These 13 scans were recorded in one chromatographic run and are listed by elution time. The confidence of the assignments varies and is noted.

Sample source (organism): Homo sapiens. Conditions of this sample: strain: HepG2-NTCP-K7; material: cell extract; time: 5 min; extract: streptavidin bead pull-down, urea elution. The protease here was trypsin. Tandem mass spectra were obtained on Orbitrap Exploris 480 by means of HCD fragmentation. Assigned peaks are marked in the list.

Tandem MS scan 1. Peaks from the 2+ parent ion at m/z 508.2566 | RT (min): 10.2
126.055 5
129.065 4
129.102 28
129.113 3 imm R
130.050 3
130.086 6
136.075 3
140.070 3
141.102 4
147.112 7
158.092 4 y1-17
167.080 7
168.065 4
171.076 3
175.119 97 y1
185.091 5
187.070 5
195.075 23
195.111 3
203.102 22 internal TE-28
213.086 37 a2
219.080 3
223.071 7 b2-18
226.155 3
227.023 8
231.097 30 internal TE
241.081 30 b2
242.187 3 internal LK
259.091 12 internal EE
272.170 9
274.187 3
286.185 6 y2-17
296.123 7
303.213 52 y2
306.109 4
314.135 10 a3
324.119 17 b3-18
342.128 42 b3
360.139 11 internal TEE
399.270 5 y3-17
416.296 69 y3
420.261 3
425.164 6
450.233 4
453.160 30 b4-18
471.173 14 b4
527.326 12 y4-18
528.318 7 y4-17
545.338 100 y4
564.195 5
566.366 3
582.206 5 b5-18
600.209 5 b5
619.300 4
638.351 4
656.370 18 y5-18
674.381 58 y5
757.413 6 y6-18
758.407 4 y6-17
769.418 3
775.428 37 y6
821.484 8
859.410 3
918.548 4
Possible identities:
1. EE[-18.0106]TEELKR, 55%
2. E[-18.0106]ETEELKR, 35%

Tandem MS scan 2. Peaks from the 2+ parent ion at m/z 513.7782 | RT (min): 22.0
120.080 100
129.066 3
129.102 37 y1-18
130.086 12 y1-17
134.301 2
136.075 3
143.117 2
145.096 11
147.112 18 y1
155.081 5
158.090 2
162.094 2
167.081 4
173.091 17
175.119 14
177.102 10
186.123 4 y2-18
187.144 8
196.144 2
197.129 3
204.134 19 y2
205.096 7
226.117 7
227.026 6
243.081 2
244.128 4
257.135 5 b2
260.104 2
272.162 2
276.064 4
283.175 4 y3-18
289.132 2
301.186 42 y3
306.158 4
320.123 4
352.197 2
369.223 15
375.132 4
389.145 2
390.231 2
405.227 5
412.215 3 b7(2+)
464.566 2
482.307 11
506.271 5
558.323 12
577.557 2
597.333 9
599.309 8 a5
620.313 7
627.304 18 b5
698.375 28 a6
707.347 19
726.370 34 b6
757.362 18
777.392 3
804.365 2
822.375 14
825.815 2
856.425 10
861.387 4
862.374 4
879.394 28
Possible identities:
1. [+43.0058]-GRPC[+57.0215]LVPGK, 80%

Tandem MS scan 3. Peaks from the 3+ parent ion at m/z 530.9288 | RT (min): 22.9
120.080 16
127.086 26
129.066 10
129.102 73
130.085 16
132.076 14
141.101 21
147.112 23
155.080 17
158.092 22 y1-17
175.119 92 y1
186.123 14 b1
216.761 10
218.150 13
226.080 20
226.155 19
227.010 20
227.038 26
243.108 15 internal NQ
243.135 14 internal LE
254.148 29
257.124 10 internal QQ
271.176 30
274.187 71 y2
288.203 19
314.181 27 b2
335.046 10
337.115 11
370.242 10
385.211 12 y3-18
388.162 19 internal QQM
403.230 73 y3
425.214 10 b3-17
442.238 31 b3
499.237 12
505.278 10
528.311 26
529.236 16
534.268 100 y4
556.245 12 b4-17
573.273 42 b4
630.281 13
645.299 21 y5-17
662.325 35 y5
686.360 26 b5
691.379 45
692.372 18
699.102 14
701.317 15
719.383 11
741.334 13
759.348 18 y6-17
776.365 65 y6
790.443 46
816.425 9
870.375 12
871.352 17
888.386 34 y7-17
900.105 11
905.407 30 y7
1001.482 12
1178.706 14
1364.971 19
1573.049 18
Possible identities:
1. [+57.0215]-KQQMLENQMEVR, 90%
Molecular formula: C64H111N21O22S2; Backbone bonds with an ion: 11 of 11

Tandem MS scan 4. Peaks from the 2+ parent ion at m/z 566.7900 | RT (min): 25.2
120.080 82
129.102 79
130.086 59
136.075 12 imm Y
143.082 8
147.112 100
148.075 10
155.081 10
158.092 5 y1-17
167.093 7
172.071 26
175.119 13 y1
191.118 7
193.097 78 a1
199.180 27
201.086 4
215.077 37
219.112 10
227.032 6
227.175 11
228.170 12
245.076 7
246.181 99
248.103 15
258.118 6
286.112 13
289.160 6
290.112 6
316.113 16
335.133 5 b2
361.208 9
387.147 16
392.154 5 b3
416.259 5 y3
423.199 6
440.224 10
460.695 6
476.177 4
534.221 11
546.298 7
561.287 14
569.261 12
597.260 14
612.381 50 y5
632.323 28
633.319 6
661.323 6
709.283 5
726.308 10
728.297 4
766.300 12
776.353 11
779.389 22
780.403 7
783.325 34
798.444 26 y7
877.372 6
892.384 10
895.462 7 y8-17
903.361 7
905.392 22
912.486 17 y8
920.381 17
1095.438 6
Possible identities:
1. [+57.0215]-YNGEPVQIR, 75%

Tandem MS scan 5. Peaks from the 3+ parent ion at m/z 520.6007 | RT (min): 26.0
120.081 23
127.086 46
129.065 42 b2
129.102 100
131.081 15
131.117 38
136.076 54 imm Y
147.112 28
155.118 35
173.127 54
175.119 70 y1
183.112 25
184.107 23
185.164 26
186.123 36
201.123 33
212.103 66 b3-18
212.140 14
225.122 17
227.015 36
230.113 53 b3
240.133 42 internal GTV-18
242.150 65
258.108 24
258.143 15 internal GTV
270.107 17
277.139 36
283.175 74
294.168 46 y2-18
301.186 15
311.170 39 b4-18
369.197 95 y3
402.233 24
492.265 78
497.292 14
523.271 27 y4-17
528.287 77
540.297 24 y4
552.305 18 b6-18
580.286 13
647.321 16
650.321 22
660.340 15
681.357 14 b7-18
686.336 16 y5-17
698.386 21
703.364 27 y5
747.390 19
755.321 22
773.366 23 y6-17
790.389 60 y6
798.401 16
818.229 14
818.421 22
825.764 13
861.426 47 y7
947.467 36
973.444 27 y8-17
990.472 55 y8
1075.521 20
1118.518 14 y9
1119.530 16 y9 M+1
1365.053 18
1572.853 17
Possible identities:
1. AGTVLQEASYK[+43.0058]GHR, 90%
Molecular formula: C66H106N22O22; Backbone bonds with an ion: 10 of 13

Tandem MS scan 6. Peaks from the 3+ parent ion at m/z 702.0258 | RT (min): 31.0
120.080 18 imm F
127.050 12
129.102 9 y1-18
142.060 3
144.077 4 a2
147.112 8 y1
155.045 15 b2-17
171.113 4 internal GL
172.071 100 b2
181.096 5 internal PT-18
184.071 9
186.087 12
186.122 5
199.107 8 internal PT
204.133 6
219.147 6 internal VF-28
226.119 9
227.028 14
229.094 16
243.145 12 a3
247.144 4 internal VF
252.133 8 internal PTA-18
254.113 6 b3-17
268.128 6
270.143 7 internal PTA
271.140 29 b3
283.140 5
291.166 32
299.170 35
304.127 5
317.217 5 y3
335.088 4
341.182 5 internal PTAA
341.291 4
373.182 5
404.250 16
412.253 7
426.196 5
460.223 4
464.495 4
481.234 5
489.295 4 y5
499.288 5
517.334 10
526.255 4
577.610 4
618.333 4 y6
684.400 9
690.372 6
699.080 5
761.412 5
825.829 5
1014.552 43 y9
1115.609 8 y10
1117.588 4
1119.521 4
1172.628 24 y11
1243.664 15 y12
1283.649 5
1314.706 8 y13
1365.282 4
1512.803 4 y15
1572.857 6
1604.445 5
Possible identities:
1. GNVFSSPTAAGTPNK[+57.0215]ETAGLK, 65%

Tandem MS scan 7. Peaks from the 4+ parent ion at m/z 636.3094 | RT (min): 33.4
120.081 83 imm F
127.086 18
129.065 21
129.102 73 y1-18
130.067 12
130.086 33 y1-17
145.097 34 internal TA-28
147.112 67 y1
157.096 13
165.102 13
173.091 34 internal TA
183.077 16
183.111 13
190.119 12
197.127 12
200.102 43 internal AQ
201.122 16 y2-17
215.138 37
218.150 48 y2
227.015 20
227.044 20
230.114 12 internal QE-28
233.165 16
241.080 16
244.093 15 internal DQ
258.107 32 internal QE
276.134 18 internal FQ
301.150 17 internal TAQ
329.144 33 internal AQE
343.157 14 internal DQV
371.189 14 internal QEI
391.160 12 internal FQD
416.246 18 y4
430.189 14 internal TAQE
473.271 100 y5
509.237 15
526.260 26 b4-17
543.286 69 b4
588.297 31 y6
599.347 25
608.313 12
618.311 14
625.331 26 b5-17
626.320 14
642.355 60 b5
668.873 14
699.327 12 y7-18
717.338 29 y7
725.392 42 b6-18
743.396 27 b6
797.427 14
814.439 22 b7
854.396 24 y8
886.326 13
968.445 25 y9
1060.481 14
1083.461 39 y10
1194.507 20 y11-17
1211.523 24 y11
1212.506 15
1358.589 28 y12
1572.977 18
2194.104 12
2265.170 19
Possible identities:
1. [+43.0058]-KKDQVTAQEIFQDNHEDGPTAK, 40%
2. KK[+43.0058]DQVTAQEIFQDNHEDGPTAK, 25%
3. K[+43.0058]KDQVTAQEIFQDNHEDGPTAK, 25%

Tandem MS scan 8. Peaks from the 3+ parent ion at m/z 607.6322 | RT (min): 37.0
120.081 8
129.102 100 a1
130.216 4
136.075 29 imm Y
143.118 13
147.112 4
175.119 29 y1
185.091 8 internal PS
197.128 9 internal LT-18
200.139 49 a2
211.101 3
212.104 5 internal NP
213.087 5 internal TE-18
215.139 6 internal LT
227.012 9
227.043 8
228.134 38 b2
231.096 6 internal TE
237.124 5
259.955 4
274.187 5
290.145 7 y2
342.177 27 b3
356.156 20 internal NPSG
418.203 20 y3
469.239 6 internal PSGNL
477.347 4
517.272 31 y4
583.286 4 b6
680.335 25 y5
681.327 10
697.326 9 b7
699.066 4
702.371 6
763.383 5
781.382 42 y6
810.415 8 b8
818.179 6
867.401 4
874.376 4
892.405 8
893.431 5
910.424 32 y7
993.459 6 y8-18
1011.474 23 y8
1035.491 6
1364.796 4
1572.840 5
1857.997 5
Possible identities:
1. [+57.0215]-VANPSGNLTETYVQDR, 70%

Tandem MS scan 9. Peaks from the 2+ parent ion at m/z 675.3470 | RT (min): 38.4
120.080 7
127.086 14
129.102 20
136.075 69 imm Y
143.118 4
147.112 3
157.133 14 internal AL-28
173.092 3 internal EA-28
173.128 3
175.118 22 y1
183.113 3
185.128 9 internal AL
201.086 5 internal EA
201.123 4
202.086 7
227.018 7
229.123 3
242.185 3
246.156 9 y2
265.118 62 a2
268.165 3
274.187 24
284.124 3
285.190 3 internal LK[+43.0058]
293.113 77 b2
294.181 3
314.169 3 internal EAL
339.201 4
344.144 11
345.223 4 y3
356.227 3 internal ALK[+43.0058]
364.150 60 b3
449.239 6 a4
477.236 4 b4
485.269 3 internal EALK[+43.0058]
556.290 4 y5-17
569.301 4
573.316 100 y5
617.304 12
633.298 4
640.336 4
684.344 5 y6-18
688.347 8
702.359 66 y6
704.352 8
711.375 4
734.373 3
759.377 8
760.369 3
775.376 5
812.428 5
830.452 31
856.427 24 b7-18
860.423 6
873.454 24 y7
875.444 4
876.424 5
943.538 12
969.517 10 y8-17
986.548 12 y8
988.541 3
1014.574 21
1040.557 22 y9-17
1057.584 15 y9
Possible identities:
1. YEALK[+43.0058]EPMVAR, 90%
Molecular formula: C59H96N16O18S; Backbone bonds with an ion: 8 of 10

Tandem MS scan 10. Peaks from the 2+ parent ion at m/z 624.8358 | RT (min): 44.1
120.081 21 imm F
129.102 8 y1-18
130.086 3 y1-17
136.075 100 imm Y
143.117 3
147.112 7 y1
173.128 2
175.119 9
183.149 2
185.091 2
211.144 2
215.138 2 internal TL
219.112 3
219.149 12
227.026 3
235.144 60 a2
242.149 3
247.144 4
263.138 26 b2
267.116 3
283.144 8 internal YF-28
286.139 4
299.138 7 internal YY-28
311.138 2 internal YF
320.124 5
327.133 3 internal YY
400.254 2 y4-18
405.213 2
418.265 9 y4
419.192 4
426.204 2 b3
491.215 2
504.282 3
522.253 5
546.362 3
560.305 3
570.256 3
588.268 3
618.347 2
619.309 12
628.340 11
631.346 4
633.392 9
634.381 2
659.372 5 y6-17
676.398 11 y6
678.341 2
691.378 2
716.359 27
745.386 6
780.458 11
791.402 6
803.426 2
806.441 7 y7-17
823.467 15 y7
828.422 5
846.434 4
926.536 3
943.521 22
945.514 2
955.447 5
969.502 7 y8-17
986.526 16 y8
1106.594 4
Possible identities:
1. VYYFSK[+43.0058]GTLK, 85%
Molecular formula: C60H89N13O16; Backbone bonds with an ion: 5 of 9

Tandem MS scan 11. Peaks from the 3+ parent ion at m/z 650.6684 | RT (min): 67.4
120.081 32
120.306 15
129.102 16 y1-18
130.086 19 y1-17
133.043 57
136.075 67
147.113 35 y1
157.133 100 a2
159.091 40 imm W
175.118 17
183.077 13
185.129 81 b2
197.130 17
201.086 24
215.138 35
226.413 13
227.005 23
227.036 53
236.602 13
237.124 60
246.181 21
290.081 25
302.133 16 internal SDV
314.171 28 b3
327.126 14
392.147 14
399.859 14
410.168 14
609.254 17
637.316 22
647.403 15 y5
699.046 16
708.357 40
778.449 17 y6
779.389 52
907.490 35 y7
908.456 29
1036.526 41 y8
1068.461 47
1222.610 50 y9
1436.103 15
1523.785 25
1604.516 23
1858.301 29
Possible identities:
1. LAEISDVWEEMK[+57.0215]TTLK, 70%

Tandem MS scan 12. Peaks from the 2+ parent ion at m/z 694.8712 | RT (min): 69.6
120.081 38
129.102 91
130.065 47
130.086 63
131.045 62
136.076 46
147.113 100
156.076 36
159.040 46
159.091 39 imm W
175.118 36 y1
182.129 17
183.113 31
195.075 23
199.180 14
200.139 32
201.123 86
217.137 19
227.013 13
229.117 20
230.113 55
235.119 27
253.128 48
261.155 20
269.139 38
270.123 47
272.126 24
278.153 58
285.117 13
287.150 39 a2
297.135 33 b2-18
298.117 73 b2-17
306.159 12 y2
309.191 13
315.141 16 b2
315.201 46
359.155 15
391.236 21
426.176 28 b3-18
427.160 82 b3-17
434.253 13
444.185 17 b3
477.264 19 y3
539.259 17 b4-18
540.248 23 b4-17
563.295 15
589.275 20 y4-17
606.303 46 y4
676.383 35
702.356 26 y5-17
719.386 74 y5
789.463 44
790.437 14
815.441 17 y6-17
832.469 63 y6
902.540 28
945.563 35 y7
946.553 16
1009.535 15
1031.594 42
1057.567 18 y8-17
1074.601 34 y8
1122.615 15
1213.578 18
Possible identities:
1. QWELLLEK[+43.0058]MR, 90%
Molecular formula: C62H101N17O17S; Backbone bonds with an ion: 8 of 9

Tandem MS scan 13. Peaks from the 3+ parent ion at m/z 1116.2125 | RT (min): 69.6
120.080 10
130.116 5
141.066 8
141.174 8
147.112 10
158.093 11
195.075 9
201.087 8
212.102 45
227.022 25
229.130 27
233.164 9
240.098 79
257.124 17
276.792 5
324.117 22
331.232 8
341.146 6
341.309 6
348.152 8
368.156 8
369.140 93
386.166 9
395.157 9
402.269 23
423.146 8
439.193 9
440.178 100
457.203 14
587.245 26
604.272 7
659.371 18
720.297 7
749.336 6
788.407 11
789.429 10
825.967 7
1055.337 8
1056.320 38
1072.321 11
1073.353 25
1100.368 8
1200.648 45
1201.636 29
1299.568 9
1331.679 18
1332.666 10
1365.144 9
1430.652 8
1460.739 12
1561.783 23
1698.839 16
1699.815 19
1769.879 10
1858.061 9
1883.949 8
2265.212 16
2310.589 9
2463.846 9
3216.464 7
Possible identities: unidentified